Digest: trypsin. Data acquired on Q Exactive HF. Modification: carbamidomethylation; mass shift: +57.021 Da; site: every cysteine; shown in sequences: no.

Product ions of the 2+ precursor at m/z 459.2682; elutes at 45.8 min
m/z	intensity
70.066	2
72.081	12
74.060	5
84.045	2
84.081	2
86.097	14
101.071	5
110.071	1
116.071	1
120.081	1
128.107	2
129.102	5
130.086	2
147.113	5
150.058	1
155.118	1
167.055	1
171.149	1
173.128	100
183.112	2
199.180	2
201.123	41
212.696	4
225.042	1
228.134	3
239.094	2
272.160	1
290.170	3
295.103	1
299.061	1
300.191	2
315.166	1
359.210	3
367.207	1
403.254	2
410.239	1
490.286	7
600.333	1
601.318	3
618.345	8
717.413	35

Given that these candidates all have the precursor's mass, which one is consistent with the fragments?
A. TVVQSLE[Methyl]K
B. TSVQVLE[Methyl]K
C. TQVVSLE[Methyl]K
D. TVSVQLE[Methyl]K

TVVQSLE[Methyl]K (A).

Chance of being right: 90%
Peak assignments: {"173.128": "a2", "201.123": "b2", "717.413": "y6", "86.097": "Imm-L/I", "72.081": "Imm-V", "618.345": "y5", "490.286": "y4", "129.102": "y1-H2O", "74.060": "a1", "147.113": "y1", "101.071": "Imm-Q", "290.170": "y2", "228.134": "internal VQ", "359.210": "y6²⁺", "601.318": "y5-NH3", "84.045": "Imm-Q-NH3", "84.081": "Imm-K-NH3", "300.191": "b3", "130.086": "y1-NH3", "403.254": "y3", "183.112": "b2-H2O", "272.160": "y2-H2O", "410.239": "b4-H2O", "315.166": "internal VQS", "600.333": "y5-H2O"}